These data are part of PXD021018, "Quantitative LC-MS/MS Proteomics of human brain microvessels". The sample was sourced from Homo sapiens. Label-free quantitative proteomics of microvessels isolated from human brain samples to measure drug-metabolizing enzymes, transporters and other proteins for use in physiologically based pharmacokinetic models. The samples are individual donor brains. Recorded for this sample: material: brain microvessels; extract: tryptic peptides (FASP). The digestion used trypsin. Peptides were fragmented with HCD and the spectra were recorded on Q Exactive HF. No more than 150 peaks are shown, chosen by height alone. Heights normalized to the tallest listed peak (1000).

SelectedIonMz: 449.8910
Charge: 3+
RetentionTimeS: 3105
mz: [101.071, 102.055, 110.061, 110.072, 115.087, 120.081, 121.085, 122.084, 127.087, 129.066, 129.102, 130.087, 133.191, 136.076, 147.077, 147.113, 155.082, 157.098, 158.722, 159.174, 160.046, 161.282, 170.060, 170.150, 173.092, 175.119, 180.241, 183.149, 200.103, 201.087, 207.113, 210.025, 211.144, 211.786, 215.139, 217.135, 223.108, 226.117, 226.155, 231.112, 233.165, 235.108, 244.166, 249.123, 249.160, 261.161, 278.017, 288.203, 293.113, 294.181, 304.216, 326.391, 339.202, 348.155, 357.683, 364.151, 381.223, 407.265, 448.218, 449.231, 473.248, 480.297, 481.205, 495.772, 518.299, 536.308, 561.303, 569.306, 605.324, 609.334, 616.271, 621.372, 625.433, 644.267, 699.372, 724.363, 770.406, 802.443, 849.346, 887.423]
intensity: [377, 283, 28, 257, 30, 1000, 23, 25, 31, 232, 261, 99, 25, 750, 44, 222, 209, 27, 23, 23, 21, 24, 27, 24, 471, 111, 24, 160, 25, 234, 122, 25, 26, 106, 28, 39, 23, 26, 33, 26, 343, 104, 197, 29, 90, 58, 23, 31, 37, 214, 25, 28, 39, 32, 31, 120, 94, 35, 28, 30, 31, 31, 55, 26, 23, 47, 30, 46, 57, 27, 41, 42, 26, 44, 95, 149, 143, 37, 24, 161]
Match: AEFLYDEVHPK (99%)
Mods: none
Elemental formula: C63H90N14O19
Calculated monoisotopic mass: 1346.6507 Da
Precursor error: +0.4 ppm
Share of listed intensity explained: 58%
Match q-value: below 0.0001
Source protein: Twinfilin-2 (TWF2, Q6IBS0)
Residues: 305-315
Taxon: Homo sapiens
Precursor neutral mass: 1346.651 Da
Interpreted peaks: 147.113 (y1), 244.166 (y2), 381.223 (y3), 480.297 (y4), 609.334 (y5), 724.363 (y6), 887.423 (y7), 201.087 (b2), 348.155 (b3), 129.102 (y1-H2O), 130.087 (y1-NH3), 226.155 (y2-H2O), 173.092 (a2), 233.165 (int(FL-CO)), 261.161 (int(FL)), 481.205 (int(DEVH)), 102.055 (imm(E)), 110.072 (imm(H)), 120.081 (imm(F)), 136.076 (imm(Y)), 121.085 (imm(F) M+1)